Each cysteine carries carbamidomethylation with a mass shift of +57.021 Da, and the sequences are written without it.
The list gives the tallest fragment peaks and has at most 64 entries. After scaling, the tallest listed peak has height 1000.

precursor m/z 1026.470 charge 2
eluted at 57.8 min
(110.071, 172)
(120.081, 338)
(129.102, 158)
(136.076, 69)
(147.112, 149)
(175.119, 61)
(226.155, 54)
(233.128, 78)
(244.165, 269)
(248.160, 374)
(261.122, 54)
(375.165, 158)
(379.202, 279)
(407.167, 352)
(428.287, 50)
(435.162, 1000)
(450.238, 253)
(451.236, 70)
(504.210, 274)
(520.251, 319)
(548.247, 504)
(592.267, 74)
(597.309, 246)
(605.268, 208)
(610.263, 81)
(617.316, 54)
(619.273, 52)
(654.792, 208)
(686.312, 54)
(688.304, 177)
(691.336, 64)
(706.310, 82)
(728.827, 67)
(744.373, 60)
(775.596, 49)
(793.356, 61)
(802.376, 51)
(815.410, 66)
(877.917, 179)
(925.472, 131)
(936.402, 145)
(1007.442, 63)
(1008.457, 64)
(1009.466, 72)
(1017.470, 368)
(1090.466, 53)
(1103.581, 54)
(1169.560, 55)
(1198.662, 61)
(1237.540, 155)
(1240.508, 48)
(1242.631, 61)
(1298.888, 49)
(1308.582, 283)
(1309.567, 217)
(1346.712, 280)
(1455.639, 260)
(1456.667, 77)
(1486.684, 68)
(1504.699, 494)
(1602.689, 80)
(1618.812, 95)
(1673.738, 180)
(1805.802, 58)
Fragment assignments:
immonium H	110.071
immonium F	120.081
y1-H2O	129.102
y1	147.112
y2	248.160
y3	379.202
a4	407.167
b4	435.162
y4	450.238
a5	520.251
b5	548.247
y5	597.309
b6	605.268
b12-H2O++	610.263
b12++	619.273
b13++	654.792
b7-H2O	688.304
b7	706.310
y6	744.373
b15-NH3++	793.356
y7	815.410
y16++	877.917
b9	936.402
b10	1007.442
precursor-H2O++	1017.470
b11-H2O	1090.466
b12	1237.540
b13	1308.582
b14	1455.639
y14-H2O	1486.684
y14	1504.699
b15	1602.689
b16	1673.738
Rank 1: (pyro)-QGEHLGTTEATEAFFAMTK (prob. 99%)
Calculated mass: 2050.9306 Da
Cleavages seen: 14 of 18
Protein: Coatomer subunit gamma-1 (COPG1, Q9Y678)
Species: Homo sapiens
Neutral mass: 2050.925 Da
Order not shown by the fragments: Q1-E3, T8-E9, T11-E12

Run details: Derived from Homo sapiens. The fragmentation method was HCD.